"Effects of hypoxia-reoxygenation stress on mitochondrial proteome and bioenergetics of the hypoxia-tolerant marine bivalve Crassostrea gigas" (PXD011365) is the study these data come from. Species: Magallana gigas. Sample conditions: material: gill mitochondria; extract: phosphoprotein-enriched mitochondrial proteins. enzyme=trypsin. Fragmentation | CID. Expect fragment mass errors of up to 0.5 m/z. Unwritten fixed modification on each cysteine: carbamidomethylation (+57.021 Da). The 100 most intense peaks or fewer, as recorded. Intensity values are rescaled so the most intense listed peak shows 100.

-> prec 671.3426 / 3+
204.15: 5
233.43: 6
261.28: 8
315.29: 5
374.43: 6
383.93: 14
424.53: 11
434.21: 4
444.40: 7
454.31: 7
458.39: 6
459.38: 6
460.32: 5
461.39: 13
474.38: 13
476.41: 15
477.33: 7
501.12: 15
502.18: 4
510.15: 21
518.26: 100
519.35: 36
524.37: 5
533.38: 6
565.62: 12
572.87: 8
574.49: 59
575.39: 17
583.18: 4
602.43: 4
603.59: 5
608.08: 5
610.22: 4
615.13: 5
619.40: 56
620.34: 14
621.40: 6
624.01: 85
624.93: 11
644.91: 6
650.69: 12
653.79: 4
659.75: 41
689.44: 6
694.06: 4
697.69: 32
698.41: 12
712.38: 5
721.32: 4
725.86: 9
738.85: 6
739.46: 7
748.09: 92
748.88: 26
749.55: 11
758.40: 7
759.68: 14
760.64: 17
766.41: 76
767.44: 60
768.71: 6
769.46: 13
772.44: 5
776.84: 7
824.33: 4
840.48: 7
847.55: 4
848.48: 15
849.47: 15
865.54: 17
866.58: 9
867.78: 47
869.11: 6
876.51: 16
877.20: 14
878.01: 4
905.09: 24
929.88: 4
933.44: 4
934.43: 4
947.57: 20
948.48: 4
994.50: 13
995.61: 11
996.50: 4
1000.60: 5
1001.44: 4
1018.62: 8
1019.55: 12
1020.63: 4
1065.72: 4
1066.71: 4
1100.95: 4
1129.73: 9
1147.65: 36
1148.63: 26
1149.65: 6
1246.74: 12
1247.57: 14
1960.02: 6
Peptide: FLSQPFQVAEVFTGQEGK (confidence 99%)
Modifications: none
Formula: C93H138N22O28
Theoretical neutral mass: 2011.0051 Da
Precursor mass error: +0.4 ppm
Identified fragments: y2 (204.15); y4 (461.39); y5 (518.26); y6 (619.40); y7 (766.41); y7^2 (383.93); y8 (865.54); y9 (994.50); y10 (1065.72); y10^2 (533.38); y16^2 (876.51); b2 (261.28); b4 (476.41); b7 (848.48); b8 (947.57); b8^2 (474.38); b9 (1018.62); b9^2 (510.15); b10 (1147.65); b10^2 (574.49); b11 (1246.74); b11^2 (624.01); b12^2 (697.69); b13^2 (748.09); b15^2 (840.48); b16^2 (905.09); y3-H2O (315.29); y6-NH3 (602.43); y8-H2O (847.55); y10-H2O^2 (524.37); b4-H2O (458.39); b4-NH3 (459.38); b9-H2O (1000.60); b9-H2O^2 (501.12); b10-H2O^2 (565.62); y5+i (519.35); y6+i (620.34); y8+i (866.58); b8+i (948.48); b9-H2O+i (1001.44); b10+i (1148.63)